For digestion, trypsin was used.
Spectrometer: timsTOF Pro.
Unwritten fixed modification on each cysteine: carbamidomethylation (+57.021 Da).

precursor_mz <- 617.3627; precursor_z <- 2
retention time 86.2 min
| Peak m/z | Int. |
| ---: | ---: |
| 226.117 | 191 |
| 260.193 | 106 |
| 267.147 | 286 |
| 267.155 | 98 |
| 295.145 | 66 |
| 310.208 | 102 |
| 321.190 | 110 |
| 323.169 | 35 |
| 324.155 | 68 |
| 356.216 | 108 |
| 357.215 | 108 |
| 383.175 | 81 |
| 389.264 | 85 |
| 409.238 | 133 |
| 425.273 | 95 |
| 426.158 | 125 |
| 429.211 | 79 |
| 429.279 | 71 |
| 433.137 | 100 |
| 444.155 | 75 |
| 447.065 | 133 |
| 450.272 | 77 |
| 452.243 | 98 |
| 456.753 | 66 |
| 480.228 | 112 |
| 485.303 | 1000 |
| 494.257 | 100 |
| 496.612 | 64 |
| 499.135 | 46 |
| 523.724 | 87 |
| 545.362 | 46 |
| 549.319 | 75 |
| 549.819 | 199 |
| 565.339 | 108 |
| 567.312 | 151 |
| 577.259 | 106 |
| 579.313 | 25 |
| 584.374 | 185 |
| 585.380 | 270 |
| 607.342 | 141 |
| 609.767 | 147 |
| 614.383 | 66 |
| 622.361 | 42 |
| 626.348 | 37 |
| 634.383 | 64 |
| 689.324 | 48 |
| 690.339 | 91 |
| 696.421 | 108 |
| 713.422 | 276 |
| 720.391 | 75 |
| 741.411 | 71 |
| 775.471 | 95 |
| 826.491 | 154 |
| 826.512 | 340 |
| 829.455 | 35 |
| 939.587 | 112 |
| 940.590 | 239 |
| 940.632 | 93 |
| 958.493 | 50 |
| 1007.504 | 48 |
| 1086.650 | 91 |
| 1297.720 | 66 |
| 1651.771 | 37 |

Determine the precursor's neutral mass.
1232.711 Da, the result of (m/z minus 1.00728) times 2.

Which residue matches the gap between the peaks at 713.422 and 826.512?
The residue mass of leucine or isoleucine (L/I) is 113.084, which matches the gap of 113.090.

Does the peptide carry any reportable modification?
No, none.

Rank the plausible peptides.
{"FFLIEVPQLK": "99%"}

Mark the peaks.
y2 at 260.193 | a2 at 267.147 | b2 at 295.145 | internal LIE at 356.216 | y6++ at 357.215 | y4 at 485.303 | y5 at 584.374 | y6 at 713.422 | y7 at 826.512 | y8 at 939.587 | y9 at 1086.650

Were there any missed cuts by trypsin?
No missed sites.

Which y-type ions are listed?
y2, y4, y5, y6, y7, y8 and y9.

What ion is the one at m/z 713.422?
That peak, m/z 713.422, is y6: the last 6 residues (EVPQLK), charge 1+.